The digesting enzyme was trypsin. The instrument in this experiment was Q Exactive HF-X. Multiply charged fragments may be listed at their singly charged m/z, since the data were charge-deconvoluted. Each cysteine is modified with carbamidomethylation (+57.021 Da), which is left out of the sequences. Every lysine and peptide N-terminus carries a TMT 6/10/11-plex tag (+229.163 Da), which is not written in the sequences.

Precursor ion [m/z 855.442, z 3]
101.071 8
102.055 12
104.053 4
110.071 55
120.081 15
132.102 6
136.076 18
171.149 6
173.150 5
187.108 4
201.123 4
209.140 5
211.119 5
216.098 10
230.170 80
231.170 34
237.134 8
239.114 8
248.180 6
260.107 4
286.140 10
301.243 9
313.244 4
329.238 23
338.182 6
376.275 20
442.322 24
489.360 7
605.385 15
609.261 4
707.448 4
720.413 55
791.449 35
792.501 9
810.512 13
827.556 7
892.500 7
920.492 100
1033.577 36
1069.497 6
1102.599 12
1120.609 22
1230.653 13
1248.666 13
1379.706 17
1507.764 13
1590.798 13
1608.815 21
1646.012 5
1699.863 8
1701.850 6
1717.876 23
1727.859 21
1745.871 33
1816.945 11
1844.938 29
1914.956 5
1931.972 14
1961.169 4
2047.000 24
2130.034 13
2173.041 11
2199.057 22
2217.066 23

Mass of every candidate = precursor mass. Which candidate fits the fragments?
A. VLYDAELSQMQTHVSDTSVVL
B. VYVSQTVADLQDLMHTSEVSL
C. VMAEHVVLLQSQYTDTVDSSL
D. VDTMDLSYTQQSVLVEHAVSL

A
b and y ions matched: 18 for A, 2 for B, 2 for C and 2 for D.

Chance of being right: 99%
Fragment matches: 920.492 = b6, 230.170 = intact tag, 110.071 = immonium H, 720.413 = b4, 1033.577 = b7, 791.449 = b5, 231.170 = y2, 1745.871 = b13, 1844.938 = b14, 442.322 = b2, 2047.000 = b16, 329.238 = b1, 2217.066 = b18-H2O, 1717.876 = a13, 1120.609 = b8, 1608.815 = b12, 1727.859 = b13-H2O, 136.076 = immonium Y, 1379.706 = b10, 605.385 = b3, 1931.972 = b15, 2130.034 = b17-H2O, 1590.798 = b12-H2O, 1248.666 = b9, 1230.653 = b9-H2O, 1507.764 = b11, 102.055 = immonium E, 1102.599 = b8-H2O, 1816.945 = a14, 216.098 = int SQ, 301.243 = a1, 237.134 = int HV, 239.114 = int TH, 101.071 = immonium Q, 892.500 = a6, 132.102 = y1, 338.182 = int THV, 211.119 = int TH-CO, 1914.956 = b15-NH3, 209.140 = int HV-CO, 104.053 = immonium M, 187.108 = int VS, 260.107 = int QM, 201.123 = int LS